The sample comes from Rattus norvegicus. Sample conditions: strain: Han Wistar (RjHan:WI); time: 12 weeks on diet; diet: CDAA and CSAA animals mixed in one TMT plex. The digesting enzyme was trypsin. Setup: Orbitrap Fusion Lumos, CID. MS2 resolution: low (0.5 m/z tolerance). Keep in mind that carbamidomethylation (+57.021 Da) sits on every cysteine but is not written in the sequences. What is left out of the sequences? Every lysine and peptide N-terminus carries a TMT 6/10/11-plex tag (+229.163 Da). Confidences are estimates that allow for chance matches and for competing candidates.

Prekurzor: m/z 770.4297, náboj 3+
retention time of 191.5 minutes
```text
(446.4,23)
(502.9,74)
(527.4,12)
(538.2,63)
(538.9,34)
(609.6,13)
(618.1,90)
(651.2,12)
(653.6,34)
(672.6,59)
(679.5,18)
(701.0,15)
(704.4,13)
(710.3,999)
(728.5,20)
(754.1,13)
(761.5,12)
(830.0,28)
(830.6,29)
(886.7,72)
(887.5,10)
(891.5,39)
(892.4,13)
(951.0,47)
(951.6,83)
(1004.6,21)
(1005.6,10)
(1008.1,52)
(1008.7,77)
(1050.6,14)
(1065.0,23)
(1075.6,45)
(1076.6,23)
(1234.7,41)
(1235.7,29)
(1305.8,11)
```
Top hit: LAQGEYIAPEKIENIY, probability 99%
Modifications: only the fixed ones | Precursor mass error: -2.1 ppm | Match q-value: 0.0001 | Protein: Long-chain-fatty-acid--CoA ligase 1 (Acsl1, P18163) | Residues: 563-578 | Organism: Rattus norvegicus | Observed mass: 2308.267 Da | Residues the ladder does not order: L1-E5, P9-K11, I15-Y16
Peak labels: 538.2 is y4, 618.1 is y8++, 653.6 is y9++, 710.3 is y10++, 728.5 is b5, 830.0 is b11++, 886.7 is b12++, 891.5 is b6, 892.4 is b6 isotope, 951.0 is b13++, 1004.6 is b7, 1005.6 is b7 isotope, 1008.1 is b14++, 1075.6 is b8, 1076.6 is b8 isotope, 1234.7 is y8, 1235.7 is y8 isotope, 1305.8 is y9